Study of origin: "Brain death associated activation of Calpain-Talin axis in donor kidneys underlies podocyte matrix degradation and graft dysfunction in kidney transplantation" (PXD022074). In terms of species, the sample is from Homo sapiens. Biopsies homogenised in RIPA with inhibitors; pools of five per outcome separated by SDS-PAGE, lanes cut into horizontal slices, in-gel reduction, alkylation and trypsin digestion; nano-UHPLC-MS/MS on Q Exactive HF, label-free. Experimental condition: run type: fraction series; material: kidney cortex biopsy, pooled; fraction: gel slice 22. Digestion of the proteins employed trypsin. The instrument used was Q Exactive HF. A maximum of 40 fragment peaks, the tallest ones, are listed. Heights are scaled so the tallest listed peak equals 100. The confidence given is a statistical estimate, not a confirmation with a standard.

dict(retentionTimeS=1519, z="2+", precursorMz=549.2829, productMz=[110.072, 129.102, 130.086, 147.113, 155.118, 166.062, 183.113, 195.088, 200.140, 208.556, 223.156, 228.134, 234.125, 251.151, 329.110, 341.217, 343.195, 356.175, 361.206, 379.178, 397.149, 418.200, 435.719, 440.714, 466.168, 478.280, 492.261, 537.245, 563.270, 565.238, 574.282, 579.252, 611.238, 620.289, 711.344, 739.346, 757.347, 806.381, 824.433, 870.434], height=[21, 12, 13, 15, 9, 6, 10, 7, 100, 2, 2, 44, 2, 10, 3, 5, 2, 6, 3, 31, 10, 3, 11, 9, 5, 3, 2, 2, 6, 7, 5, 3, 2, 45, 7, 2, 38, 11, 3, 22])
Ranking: {"NIIHGSDS(fo)VK": 0.75}
Measured neutral mass: 1096.551 Da
Fragment ions: 200.140 [a2], 620.289 [y6], 228.134 [b2], 757.347 [y7], 379.178 [y7^2], 870.434 [y8], 110.072 [imm H], 147.113 [y1], 130.086 [y1-NH3], 129.102 [y1-H2O], 435.719 [y8^2], 251.151 [int. IH], 397.149 [int. HGSD], 195.088 [int. HG], 563.270 [y5], 341.217 [b3], 478.280 [b4], 361.206 [y3], 343.195 [y3-H2O], 739.346 [y7-H2O], 223.156 [int. IH-CO], 492.261 [y9^2]